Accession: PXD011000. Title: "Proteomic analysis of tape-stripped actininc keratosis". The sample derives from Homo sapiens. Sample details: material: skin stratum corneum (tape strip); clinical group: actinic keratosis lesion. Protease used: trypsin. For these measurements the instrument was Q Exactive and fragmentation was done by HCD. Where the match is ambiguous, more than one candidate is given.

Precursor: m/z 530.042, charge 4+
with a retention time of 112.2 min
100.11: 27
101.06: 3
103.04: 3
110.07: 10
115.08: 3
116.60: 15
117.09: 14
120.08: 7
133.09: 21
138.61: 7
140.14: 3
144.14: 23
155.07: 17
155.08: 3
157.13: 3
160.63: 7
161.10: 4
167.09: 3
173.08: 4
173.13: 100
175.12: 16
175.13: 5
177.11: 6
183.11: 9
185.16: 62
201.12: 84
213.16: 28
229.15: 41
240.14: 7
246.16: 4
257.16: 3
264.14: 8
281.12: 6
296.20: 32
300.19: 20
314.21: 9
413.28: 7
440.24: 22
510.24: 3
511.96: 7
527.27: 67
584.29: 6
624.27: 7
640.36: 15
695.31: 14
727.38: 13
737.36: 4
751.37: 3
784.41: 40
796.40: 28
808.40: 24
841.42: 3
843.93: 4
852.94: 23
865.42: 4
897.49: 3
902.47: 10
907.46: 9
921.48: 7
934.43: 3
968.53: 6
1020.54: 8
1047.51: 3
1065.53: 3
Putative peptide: ISLVLGGDH(cam)SLAIGSISGHAR
Confidence: 60%
Other candidates: ISLVLGGD(cam)HSLAIGSISGHAR (5%)
Observed mass: 2116.139 Da
Marked peaks, taking the likeliest candidate: 110.07 H immonium, 173.13 a2, 175.12 y1, 183.11 b2-H2O, 185.16 internal LV-CO, 201.12 b2, 213.16 internal LV, 246.16 y2, 264.14 y5++, 296.20 b3-H2O, 300.19 internal SLV, 314.21 b3, 413.28 b4, 440.24 y4, 510.24 y5-NH3, 527.27 y5, 640.36 y6, 727.38 y7, 784.41 y8, 796.40 y16++, 852.94 y17++, 897.49 y9, 902.47 y18++, 968.53 y10